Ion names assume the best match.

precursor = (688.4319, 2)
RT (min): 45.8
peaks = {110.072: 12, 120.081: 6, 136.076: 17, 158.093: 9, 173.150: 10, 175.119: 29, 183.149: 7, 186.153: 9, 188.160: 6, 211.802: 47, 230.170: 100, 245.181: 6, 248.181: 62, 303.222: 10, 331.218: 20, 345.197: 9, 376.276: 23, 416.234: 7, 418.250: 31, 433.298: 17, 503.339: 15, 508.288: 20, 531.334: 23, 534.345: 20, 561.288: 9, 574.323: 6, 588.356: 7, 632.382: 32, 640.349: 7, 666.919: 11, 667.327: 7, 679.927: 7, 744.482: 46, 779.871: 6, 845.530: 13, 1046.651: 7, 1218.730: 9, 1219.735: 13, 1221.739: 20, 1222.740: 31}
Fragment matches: 376.276: y1 +K(+229.16), 433.298: y2 +G, 534.345: y3 +T, 744.482: y5 +PL, 845.530: y6 +T, 331.218: b1 +(+229.16)-T, 418.250: b2 +S, 531.334: b3 +I, 632.382: b4 +T, 303.222: a1, 503.339: a3, 230.170: intact tag
First choice: (+229.16)-TSITPLTGK(+229.16), very strong
PTMs: a TMT 6/10/11-plex tag on the N-terminus and a TMT 6/10/11-plex tag on K9
Molecular formula: C56[13C]8H112N12[15N]2O18
Precursor mass error: +0.3 ppm
Intensity explained: 47%
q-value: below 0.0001
From protein: Transcriptional regulator AbrB (Synpcc7942_1969, Q31LS0)
Location: 2-10
Organism: Synechococcus elongatus
Measured neutral mass: 1374.849 Da

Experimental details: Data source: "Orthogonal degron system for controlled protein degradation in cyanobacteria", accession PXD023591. Source organism: Synechococcus elongatus PCC 7942 = FACHB-805. The protease here was trypsin.